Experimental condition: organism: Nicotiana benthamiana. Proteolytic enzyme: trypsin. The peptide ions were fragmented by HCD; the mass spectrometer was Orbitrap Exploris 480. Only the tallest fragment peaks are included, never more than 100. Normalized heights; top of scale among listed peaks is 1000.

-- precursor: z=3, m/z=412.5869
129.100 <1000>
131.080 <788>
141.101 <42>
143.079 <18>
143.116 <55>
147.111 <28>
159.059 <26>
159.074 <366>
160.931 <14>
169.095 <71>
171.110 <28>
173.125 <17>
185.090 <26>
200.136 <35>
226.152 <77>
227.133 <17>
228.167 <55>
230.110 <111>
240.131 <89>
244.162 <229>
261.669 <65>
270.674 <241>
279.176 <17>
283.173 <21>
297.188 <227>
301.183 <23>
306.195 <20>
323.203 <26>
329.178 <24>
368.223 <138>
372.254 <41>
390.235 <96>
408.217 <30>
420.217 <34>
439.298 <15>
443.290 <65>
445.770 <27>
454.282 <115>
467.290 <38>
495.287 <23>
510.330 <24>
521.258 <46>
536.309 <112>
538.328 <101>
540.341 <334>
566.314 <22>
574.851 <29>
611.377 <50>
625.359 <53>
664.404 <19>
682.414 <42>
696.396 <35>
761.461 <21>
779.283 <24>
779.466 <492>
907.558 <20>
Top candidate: KPAVSKVPSPPK as its M+1 isotope
Confidence: weak
Alternative assignments: none
Precursor neutral mass: 1234.739 Da (M+1 peak)
Peak labels: 129.100 (y1-H2O) | 147.111 (y1) | 171.110 (y3++) | 226.152 (b2) | 227.133 (y2-NH3) | 244.162 (y2) | 279.176 (b3-H2O) | 297.188 (b3) | 306.195 (b6++) | 323.203 (y3-H2O) | 536.309 (b11-NH3++) | 611.377 (b6)